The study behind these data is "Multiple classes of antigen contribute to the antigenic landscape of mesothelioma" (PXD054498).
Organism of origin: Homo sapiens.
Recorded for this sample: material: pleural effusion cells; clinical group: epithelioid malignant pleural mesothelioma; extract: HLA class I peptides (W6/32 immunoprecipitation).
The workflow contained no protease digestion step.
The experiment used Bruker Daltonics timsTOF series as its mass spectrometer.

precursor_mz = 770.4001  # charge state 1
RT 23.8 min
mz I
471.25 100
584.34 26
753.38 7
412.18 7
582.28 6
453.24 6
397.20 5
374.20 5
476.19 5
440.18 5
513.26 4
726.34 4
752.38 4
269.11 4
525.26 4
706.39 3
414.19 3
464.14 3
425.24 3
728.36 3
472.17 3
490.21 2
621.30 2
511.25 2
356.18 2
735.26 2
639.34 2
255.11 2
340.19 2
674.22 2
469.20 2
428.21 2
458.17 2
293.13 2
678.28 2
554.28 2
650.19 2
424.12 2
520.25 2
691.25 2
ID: GELPAGGGL - 0.70 / DALPGGAAV - 0.20 / ADLPGGQI - 0.10
Different peptides fit this precursor.
Explained peaks for the leading candidate: 374.20 y(5), 471.25 y(6), 584.34 y(7), 397.20 b(4), 525.26 b(6), 582.28 b(7), 621.30 b(8)-H2O, 554.28 a(7), 752.38 precursor-H2O